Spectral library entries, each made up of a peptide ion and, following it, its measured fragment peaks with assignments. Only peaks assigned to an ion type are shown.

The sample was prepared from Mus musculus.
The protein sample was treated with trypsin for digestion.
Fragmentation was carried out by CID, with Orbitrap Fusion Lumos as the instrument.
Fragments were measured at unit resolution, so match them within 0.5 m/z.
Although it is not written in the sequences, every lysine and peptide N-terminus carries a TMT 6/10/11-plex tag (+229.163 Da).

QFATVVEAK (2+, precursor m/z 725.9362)
```text
330.35,108 = a1
358.30,348 = b1 or y1-H2O
376.20,171 = y1
447.39,719 = y2
477.31,98 = a2
505.30,434 = b2
576.32,535 = y3 or b3
675.42,782 = y4
677.30,580 = b4
717.17,999 = prec-H2O²⁺
758.43,193 = b5-H2O
774.38,304 = y5
776.51,387 = b5
875.54,779 = y6
946.51,472 = y7
1004.51,331 = b7
1075.46,220 = b8
1076.40,110 = b8 iso1
1093.63,879 = y8
```
Confidence: 99%